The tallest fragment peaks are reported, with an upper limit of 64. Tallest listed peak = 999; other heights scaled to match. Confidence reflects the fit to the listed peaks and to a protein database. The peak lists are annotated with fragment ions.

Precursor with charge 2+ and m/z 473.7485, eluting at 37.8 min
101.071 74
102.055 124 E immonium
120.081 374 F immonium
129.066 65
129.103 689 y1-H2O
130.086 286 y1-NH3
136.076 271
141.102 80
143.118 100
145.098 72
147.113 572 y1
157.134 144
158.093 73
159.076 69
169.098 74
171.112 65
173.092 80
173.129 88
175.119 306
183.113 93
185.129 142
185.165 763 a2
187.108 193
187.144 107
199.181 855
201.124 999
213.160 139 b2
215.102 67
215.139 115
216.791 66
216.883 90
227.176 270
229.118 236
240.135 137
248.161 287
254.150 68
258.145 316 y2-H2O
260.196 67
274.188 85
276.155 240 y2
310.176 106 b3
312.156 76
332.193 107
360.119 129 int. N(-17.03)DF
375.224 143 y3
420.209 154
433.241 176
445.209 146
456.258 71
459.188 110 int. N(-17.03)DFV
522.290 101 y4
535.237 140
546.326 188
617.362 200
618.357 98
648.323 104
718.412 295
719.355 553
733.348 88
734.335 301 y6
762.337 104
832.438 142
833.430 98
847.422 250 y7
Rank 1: VIN(-17.03)DFVEK - likely, 75% or other - long shot, 25%

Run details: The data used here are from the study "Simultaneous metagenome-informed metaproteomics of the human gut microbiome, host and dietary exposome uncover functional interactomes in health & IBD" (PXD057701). Species listed for the study: Homo sapiens and Mus musculus. enzyme=trypsin. The experiment used HCD for fragmentation.